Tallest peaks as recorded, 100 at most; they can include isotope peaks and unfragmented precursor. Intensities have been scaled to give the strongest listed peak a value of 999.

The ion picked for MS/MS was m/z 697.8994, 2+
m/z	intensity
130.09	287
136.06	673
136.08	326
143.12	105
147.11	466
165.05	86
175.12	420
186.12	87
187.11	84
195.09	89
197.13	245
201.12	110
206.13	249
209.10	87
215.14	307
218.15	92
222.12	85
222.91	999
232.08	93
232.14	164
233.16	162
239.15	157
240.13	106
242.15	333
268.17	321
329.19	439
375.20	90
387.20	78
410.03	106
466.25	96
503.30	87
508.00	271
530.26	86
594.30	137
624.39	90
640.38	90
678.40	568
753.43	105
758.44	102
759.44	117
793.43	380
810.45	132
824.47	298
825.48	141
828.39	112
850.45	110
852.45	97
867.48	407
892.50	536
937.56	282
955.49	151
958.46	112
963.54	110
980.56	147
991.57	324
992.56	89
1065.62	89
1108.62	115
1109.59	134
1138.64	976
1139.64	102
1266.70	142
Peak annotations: 1138.64 -> y10 | 678.40 -> y6 | 892.50 -> y8 | 329.19 -> y3 | 175.12 -> y1 | 793.43 -> y7 | 991.57 -> y9 | 232.14 -> y2 | 239.15 -> b2-H2O | 1266.70 -> y11 | 240.13 -> b2-NH3 | 1139.64 -> y10+i | 466.25 -> y4 | 375.20 -> internal QFV | 992.56 -> y9+i | 503.30 -> b4 | 387.20 -> b3-NH3
Best candidate: KQFVVDVLHPGR
Certainty: secure
Mods: none
Calculated monoisotopic mass: 1393.7830 Da
Precursor error: +0.9 ppm
Cleavages seen: 10 of 11
Order not fixed by the main ion series: V7-L8

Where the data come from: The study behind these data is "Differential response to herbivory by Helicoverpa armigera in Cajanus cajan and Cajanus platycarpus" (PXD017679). Taxon: Cajanus cajan. The digesting enzyme was trypsin. Acquisition instrument: Q Exactive HF.